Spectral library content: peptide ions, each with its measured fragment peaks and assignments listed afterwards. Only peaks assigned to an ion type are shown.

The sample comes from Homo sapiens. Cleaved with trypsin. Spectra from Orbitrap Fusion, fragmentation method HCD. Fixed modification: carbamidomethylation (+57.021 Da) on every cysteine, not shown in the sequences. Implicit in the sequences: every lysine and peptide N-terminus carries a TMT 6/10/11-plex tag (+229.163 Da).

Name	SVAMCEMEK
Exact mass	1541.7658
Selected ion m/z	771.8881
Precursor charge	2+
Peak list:
mz = 230.1697 | int = 100 | ann = cleaved tag
mz = 289.2075 | int = 13 | ann = a1
mz = 317.2015 | int = 40 | ann = b1
mz = 376.2750 | int = 31 | ann = y1
mz = 388.2758 | int = 16 | ann = a2
mz = 416.2701 | int = 29 | ann = b2
mz = 459.3143 | int = 7 | ann = a3
mz = 487.3075 | int = 39 | ann = b3
mz = 505.3160 | int = 15 | ann = y2
mz = 618.3467 | int = 17 | ann = b4
mz = 636.3584 | int = 18 | ann = y3
mz = 750.3801 | int = 6 | ann = a5
mz = 765.4000 | int = 10 | ann = y4
mz = 778.3758 | int = 11 | ann = b5
mz = 879.4288 | int = 8 | ann = a6
mz = 907.4213 | int = 22 | ann = b6
mz = 925.4307 | int = 17 | ann = y5
mz = 1038.4595 | int = 11 | ann = b7
mz = 1056.4729 | int = 15 | ann = y6
mz = 1127.5085 | int = 19 | ann = y7
mz = 1167.5026 | int = 11 | ann = b8
mz = 1226.5665 | int = 8 | ann = y8
//
Certainty: 0.99

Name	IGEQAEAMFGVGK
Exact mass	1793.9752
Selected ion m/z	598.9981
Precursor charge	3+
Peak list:
mz = 120.0803 | int = 78 | ann = immonium F
mz = 183.0763 | int = 4 | ann = int(AE-H2O)
mz = 201.0864 | int = 16 | ann = int(AE)
mz = 205.0969 | int = 6 | ann = int(FG)
mz = 230.1698 | int = 27 | ann = cleaved tag
mz = 336.1349 | int = 3 | ann = int(MFG)
mz = 343.2541 | int = 9 | ann = b1
mz = 376.2726 | int = 15 | ann = y1
mz = 433.2959 | int = 100 | ann = y2
mz = 529.3192 | int = 19 | ann = b3
mz = 532.3632 | int = 23 | ann = y3
mz = 589.3851 | int = 75 | ann = y4
mz = 629.3749 | int = 4 | ann = a4
mz = 657.3743 | int = 42 | ann = b4
mz = 700.4114 | int = 4 | ann = a5
mz = 728.4092 | int = 32 | ann = b5
mz = 736.4527 | int = 30 | ann = y5
mz = 857.4532 | int = 50 | ann = b6
mz = 900.4974 | int = 7 | ann = a7
mz = 928.4891 | int = 57 | ann = b7
mz = 1031.5371 | int = 5 | ann = a8
mz = 1059.5308 | int = 18 | ann = b8
//
Certainty: 0.99

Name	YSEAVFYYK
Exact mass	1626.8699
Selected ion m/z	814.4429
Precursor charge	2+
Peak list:
mz = 120.0803 | int = 11 | ann = immonium F
mz = 136.0752 | int = 15 | ann = immonium Y
mz = 217.0796 | int = 4 | ann = int(SE)
mz = 230.1695 | int = 100 | ann = cleaved tag
mz = 288.1178 | int = 5 | ann = int(SEA)
mz = 365.2375 | int = 13 | ann = a1
mz = 376.2747 | int = 33 | ann = y1
mz = 393.2333 | int = 16 | ann = b1
mz = 480.2629 | int = 9 | ann = b2
mz = 539.3380 | int = 20 | ann = y2
mz = 581.3125 | int = 9 | ann = a3
mz = 609.3062 | int = 27 | ann = b3
mz = 680.3431 | int = 44 | ann = b4
mz = 702.4000 | int = 18 | ann = y3
mz = 751.4201 | int = 8 | ann = a5
mz = 779.4120 | int = 36 | ann = b5
mz = 849.4682 | int = 21 | ann = y4
mz = 926.4799 | int = 23 | ann = b6
mz = 948.5433 | int = 7 | ann = y5
mz = 1019.5701 | int = 7 | ann = y6
mz = 1089.5437 | int = 10 | ann = b7
mz = 1235.6395 | int = 10 | ann = y8
//
Certainty: 0.99

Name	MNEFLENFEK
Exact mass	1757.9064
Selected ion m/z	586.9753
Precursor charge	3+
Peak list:
mz = 120.0803 | int = 100 | ann = immonium F
mz = 230.1693 | int = 36 | ann = cleaved tag
mz = 361.2097 | int = 7 | ann = b1
mz = 376.2757 | int = 53 | ann = y1
mz = 475.2523 | int = 10 | ann = b2
mz = 487.3041 | int = 4 | ann = y2-H2O
mz = 505.3173 | int = 35 | ann = y2
mz = 576.2974 | int = 15 | ann = a3
mz = 604.2936 | int = 66 | ann = b3
mz = 652.3856 | int = 16 | ann = y3
mz = 751.3621 | int = 44 | ann = b4
mz = 766.4305 | int = 10 | ann = y4
mz = 864.4426 | int = 13 | ann = b5
mz = 878.4490 | int = 4 | ann = y5-NH3
mz = 993.4890 | int = 6 | ann = b6
//
Certainty: 0.99